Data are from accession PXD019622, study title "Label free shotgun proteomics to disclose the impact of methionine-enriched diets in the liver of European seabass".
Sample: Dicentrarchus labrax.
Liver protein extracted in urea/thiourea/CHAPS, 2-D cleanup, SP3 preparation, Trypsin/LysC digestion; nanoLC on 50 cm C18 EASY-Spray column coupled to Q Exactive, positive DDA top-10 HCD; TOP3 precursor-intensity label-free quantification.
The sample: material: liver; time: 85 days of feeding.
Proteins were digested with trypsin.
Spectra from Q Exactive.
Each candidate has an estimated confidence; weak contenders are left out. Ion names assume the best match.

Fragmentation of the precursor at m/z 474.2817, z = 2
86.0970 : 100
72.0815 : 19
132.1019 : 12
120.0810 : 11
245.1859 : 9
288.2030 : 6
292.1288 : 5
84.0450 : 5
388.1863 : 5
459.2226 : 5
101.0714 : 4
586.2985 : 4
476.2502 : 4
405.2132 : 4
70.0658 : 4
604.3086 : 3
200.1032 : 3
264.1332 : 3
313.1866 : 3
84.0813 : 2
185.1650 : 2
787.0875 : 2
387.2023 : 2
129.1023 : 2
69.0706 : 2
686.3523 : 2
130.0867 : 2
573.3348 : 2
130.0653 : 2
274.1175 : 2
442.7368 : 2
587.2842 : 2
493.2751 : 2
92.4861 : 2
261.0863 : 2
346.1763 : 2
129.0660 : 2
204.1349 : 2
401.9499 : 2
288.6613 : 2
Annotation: 132.1019: y1+ +L, 245.1859: y2+ +L, 292.1288: b2+ +QY, 405.2132: b3+ +I, 476.2502: b4+ +A, 604.3086: b5+ +Q, 274.1175: b2-H2O+, 387.2023: b3-H2O+, 388.1863: b3-NH3+, 459.2226: b4-NH3+, 586.2985: b5-H2O+, 587.2842: b5-NH3+, 686.3523: b6-NH3+, 101.0714: a1+, 264.1332: a2+, 200.1032: int(AQ), 313.1866: int(IAQ), 72.0815: immonium V, 84.0450: immonium Q-NH3, 86.0970: immonium L/I
Peptide candidates:
* QYIAQVLL, probability 99%
Mass error: +0.1 ppm; Cleavages seen: 6 of 7; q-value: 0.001; Species: Dicentrarchus labrax; Observed mass: 946.549 Da; Termini: one end was not made by the enzyme